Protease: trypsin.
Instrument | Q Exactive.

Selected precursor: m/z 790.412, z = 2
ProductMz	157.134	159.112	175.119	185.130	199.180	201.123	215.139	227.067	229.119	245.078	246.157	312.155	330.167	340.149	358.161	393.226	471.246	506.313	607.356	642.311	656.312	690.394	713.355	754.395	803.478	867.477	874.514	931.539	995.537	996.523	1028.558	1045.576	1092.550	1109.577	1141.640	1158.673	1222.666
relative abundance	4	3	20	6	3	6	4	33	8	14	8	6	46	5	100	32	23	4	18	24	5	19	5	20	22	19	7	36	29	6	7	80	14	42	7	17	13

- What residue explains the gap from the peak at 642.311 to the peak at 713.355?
  Gap 71.044: alanine (A), residue mass 71.037.

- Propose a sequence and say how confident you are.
  (ac)-SDLLNGAIM(ox)TIFAR
Certainty: high

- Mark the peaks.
  157.134  int AI-28
175.119  y1
185.130  int AI
201.123  int DL-28
215.139  int TI
227.067  b2-18
229.119  int DL
245.078  b2
246.157  y2
330.167  a3
340.149  b3-18
358.161  b3
393.226  y3
471.246  b4
506.313  y4
607.356  y5
642.311  b6
690.394  y6-64
713.355  b7
754.395  y6
803.478  y7-64
867.477  y7
874.514  y8-64
931.539  y9-64
995.537  y9
1045.576  y10-64
1092.550  y10-17
1109.577  y10
1158.673  y11-64
1222.666  y11